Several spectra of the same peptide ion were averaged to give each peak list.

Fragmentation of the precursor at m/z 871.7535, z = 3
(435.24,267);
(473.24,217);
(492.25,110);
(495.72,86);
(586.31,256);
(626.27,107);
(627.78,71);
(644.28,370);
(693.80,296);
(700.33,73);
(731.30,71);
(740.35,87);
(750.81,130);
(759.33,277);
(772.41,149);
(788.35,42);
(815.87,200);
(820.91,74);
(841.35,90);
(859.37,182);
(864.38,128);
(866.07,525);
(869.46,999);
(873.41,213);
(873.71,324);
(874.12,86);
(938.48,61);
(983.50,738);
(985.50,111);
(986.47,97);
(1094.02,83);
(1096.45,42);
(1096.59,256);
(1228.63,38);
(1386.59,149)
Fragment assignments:
- 473.24: y5
- 586.31: y6 +I
- 772.41: y8 +SV
- 869.46: y9 +P
- 435.24: y9^2
- 983.50: y10 +N
- 492.25: y10^2
- 1096.59: y11 +L
- 700.33: y14^2 +GDM
- 820.91: y16^2 +QL
- 644.28: b6
- 731.30: b7 +S
- 859.37: b8 +Q
- 1386.59: b13
- 626.27: b6-18
- 841.35: b8-18
- 866.07: precursor-17^3
Top hit: VAQESESQNQLGDMLNPSVIGGDPK
P(correct): 0.99
Monoisotopic mass: 2612.2388 Da

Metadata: Derived from Zea mays. Fragmentation was done with CID.